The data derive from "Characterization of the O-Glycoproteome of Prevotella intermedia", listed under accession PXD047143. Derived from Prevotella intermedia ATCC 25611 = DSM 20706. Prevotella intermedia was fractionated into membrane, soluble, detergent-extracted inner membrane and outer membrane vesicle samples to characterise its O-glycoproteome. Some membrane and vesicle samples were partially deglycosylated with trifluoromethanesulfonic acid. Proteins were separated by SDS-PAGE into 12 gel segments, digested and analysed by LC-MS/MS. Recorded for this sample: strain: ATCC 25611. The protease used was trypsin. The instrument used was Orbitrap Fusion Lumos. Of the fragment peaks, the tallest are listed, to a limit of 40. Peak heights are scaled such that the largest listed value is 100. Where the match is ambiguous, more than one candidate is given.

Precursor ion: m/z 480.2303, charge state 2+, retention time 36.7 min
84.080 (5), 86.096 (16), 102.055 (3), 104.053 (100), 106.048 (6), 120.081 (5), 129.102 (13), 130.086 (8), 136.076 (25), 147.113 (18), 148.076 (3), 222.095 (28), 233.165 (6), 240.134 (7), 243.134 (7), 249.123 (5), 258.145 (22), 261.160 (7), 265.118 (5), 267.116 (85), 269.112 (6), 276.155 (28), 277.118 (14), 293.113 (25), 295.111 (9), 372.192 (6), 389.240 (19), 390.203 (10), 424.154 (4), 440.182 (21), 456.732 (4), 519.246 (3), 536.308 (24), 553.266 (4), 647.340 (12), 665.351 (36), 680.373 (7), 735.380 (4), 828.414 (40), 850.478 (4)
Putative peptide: MYEFLEK, 99%
Modifications: none
Explained intensity: 90%
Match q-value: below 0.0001
From protein: Large ribosomal subunit protein uL5 (rplE, A0A0H5B2S4)
Protein positions: 98-104
Observed mass: 958.446 Da
Residues the ladder does not order: none
Ions assigned:
  84.08 imm K-NH3
  86.10 imm L/I
  102.06 imm E
  104.05 imm M
  120.08 imm F
  129.10 y1-H2O
  130.09 y1-NH3
  136.08 imm Y
  147.11 y1
  233.17 internal FL-CO
  243.13 internal LE
  249.12 internal EF-CO
  258.15 y2-H2O
  261.16 internal FL
  265.12 internal YE-CO
  267.12 a2
  276.16 y2
  277.12 internal EF
  293.11 internal YE
  295.11 b2
  372.19 internal EFL-H2O
  389.24 y3
  390.20 internal EFL
  424.15 b3
  440.18 internal YEF
  519.25 internal EFLE
  536.31 y4
  553.27 internal YEFL
  647.34 y5-H2O
  665.35 y5
  828.41 y6